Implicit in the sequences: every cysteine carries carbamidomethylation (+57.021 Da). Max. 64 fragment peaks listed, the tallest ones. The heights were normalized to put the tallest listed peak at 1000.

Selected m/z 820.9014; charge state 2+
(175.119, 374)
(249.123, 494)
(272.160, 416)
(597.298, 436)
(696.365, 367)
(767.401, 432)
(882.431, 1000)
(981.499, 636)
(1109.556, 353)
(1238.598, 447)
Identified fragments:
  882.43 y8
  981.50 y9
  1238.60 y11
  597.30 y5
  767.40 y7
  272.16 b3
  175.12 y1
  696.37 y6
  1109.56 y10
Candidate peptides: {"GLTMEQVDAVFSSTR": 0.99}
Elemental formula: C69H113N19O25S
Theoretical neutral mass: 1639.7876 Da
Mass error: +0.4 ppm
Matched intensity: 90%
Cleavages seen: 9 of 14
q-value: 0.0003
Observed mass: 1639.788 Da
Order not fixed by the main ion series: G1-T3, F11-T14

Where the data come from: Metaproteomic analysis of biological traces recovered from historical garments to identify proteins from humans, microbes and other organisms. Thirteen textile samples were analysed. Conditions of this sample: material: biological traces on historical clothing; extract: SDS-PAGE single band, trypsin digest. The sample was digested using trypsin. The instrument in this experiment was Orbitrap Astral.